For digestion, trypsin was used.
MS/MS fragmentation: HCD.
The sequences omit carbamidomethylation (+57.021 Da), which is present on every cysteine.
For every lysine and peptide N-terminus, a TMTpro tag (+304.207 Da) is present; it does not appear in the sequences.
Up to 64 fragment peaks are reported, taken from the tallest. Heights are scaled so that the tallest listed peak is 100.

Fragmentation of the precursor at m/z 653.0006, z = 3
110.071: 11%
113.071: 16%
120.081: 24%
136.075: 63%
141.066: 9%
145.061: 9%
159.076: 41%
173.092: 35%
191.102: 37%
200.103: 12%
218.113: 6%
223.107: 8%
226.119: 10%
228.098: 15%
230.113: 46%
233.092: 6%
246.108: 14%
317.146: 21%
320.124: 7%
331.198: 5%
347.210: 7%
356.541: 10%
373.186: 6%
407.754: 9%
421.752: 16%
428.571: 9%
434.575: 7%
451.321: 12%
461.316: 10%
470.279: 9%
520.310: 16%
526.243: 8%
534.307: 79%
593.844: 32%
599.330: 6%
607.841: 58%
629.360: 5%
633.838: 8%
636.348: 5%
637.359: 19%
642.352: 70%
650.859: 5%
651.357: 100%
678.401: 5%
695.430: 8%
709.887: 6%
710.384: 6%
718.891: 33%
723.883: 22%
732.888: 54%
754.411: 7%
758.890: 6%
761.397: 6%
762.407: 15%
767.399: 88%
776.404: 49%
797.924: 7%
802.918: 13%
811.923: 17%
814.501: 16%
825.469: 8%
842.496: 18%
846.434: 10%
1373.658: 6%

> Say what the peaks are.
191.102 = y2, 461.316 = b1, 695.430 = b3, 842.496 = b4, 421.752 = b4^2, 470.279 = b5^2, 534.307 = b6^2, 607.841 = b7^2, 651.357 = b8^2, 732.888 = b9^2, 776.404 = b10^2, 811.923 = b11^2, 173.092 = y2-18, 230.113 = y3-18, 317.146 = y4-18, 678.401 = b3-17, 825.469 = b4-17, 599.330 = b7-17^2, 642.352 = b8-18^2, 723.883 = b9-18^2, 767.399 = b10-18^2, 802.918 = b11-18^2, 846.434 = b12-18^2, 814.501 = a4, 141.066 = int SA-18, 145.061 = int SG, 159.076 = int SA, 226.119 = int PQ, 228.098 = int SAS-18, 246.108 = int SAS, 373.186 = int FPQ, 110.071 = immonium H, 120.081 = immonium F, 136.075 = immonium Y

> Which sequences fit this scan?
RPHFPQFSYSASGTA
Reliability: near certain, 99%

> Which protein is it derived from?
RAC-alpha serine/threonine-protein kinase (AKT1, P31749), residues 466 to 480.

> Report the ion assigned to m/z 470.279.
The ion at m/z 470.279 is b5^2, corresponding to the first 5 residues (RPHFP), charge 2+.

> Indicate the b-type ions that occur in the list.
b1, b3, b4, b5, b6, b7, b8, b9, b10 and b11.